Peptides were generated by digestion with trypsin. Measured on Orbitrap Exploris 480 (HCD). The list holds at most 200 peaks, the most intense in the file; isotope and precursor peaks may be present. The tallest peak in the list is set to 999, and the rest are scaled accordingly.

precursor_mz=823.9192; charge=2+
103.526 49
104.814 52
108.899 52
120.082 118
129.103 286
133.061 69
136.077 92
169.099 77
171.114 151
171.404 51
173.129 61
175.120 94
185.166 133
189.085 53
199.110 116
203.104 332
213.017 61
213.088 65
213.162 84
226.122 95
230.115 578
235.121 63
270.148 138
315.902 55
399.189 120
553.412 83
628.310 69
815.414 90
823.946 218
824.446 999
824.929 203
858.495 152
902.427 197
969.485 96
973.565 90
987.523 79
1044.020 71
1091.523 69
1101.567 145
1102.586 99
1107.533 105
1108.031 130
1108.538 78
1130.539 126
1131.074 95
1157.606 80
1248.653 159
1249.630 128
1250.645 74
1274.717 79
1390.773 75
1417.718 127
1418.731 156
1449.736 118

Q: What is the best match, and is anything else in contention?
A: TPAEFNEVRLPYPN [very strong, 99%]

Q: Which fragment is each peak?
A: 120.08 = imm(F); 133.06 = y1+; 136.08 = imm(Y); 169.10 = int. PA; 171.11 = a2+; 199.11 = b2+; 213.09 = y2-NH3+; 230.12 = y2+; 270.15 = b3+; 399.19 = b4+; 815.41 = precursor-NH3++; 858.50 = y7+; 987.52 = y8+; 1101.57 = y9+; 1157.61 = b10+; 1248.65 = y10+; 1417.72 = b12+; 1418.73 = b12+ iso1

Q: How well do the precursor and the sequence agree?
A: Theoretical m/z = 823.9123, thus error = +8.4 ppm.

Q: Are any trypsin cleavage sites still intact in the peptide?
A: 1, on the C-terminal side of R9.